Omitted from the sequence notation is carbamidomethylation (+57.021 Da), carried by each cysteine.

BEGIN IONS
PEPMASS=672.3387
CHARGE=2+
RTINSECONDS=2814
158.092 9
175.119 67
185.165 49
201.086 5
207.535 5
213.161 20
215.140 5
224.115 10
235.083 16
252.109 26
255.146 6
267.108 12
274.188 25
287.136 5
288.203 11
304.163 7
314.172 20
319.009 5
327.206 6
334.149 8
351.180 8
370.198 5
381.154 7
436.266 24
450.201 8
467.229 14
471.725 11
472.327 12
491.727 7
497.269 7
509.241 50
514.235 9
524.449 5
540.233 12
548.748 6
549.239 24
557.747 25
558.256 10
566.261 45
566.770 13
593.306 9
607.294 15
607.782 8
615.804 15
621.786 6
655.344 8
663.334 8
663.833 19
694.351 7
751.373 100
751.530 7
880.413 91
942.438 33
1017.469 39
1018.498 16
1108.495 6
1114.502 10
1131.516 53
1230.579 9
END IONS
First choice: IVNHEGQVYER (high, 99%)
Chemical formula: C58H90N18O19 | Error: -0.1 ppm | Intensity explained: 69% | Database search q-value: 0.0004 | Species: Cupriavidus metallidurans | Order not shown by the fragments: Q7-V8
Ions assigned: 751.373 -> y6; 880.413 -> y7; 175.119 -> y1; 1131.516 -> y9; 509.241 -> y8++; 185.165 -> a2; 566.261 -> y9++; 1017.469 -> y8; 252.109 -> int(NH); 557.747 -> y9-NH3++; 213.161 -> b2; 663.833 -> prec-NH3++; 607.294 -> y10-NH3++; 615.804 -> y10++; 467.229 -> y3; 267.108 -> int(HE); 1114.502 -> y9-NH3; 224.115 -> int(NH-CO); 158.092 -> y1-NH3; 593.306 -> b5; 1230.579 -> y10; 351.180 -> int(VNH); 663.334 -> prec-H2O++; 450.201 -> y3-NH3; 694.351 -> y5; 381.154 -> int(NHE); 304.163 -> y2; 327.206 -> b3; 287.136 -> y2-NH3

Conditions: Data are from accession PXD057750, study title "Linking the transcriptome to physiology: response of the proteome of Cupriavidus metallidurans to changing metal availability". Organism(s): Cupriavidus metallidurans CH34. Sample details: medium: Tris-buffered mineral salt medium with sodium gluconate. The peptides result from digestion with trypsin. Mass spectrometer: Orbitrap Exploris 480. Fragmentation method: HCD.